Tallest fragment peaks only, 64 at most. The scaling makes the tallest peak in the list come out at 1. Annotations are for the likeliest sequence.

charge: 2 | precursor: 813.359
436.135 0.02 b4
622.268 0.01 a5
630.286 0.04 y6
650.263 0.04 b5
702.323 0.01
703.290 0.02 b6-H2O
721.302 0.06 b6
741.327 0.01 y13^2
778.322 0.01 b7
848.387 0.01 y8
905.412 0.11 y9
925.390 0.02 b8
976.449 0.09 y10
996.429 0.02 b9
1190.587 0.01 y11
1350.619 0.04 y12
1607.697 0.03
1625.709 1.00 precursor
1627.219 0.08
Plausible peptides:
- SGMC(cam)K(hib)AGFAGDDAPR (confidence 0.90)
Mods: carbamidomethylation on C4 and hydroxyisobutyrylation on K5; Chemical formula: C66H104N20O24S2; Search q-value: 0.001; Measured neutral mass: 1624.703 Da; Cleavage: one end was not made by the enzyme

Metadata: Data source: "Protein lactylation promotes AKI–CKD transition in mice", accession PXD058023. Sampled organism(s): Mus musculus. Sample conditions: material: kidney. Digestion: trypsin. The measurements were made on timsTOF Pro. Fragments with a clear isotope pattern were recalculated as singly charged ions.